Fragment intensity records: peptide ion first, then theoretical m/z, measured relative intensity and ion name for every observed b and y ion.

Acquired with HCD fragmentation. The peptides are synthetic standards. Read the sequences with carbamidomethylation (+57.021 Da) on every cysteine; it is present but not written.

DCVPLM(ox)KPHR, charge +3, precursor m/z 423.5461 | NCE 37
- 175.119[46] <y1>
- 205.119[2] <y3²⁺>
- 269.166[3] <y4²⁺>
- 276.065[60] <b2>
- 312.178[8] <y2>
- 342.684[12] <y5²⁺>
- 375.133[1] <b3>
- 399.226[14] <y6²⁺>
- 409.231[100] <y3>
- 447.753[40] <y7²⁺>
- 472.186[1] <b4>
- 497.287[3] <y8²⁺>
- 537.326[40] <y4>
- 684.361[31] <y5>
- 797.445[14] <y6>
- 894.498[4] <y7>

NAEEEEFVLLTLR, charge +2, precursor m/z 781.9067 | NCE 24
- 175.119[11] <y1>
- 186.087[87] <b2>
- 288.203[22] <y2>
- 315.130[67] <b3>
- 389.251[88] <y3>
- 444.173[35] <b4>
- 495.803[1] <y8²⁺>
- 502.335[77] <y4>
- 560.324[1] <y9²⁺>
- 573.215[22] <b5>
- 615.419[100] <y5>
- 624.845[1] <y10²⁺>
- 689.367[7] <y11²⁺>
- 702.258[22] <b6>
- 714.487[65] <y6>
- 724.885[2] <y12²⁺>
- 849.326[16] <b7>
- 861.556[81] <y7>
- 948.395[20] <b8>
- 990.598[71] <y8>
- 1061.479[14] <b9>
- 1119.641[77] <y9>
- 1174.563[7] <b10>
- 1248.683[87] <y10>
- 1275.610[1] <b11>
- 1377.726[46] <y11>
- 1388.694[1] <b12>
- 1448.763[1] <y12>

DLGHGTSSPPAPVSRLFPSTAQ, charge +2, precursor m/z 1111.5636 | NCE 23
- 147.076[5] <y1>
- 423.199[32] <b4>
- 480.220[14] <b5>
- 503.246[93] <y5>
- 581.268[15] <b6>
- 650.314[16] <y6>
- 668.300[19] <b7>
- 734.401[4] <y14²⁺>
- 755.332[65] <b8>
- 900.468[11] <y18²⁺>
- 908.971[7] <b18²⁺>
- 952.487[23] <b19²⁺>
- 968.997[33] <y19²⁺>
- 997.508[43] <y20²⁺>
- 1003.010[33] <b20²⁺>
- 1006.532[11] <y9>
- 1020.474[26] <b11>
- 1038.529[100] <b21²⁺>
- 1054.050[59] <y21²⁺>
- 1202.653[25] <y11>
- 1216.596[6] <b13>
- 1370.743[6] <y13>
- 1467.795[31] <y14>
- 1554.828[4] <y15>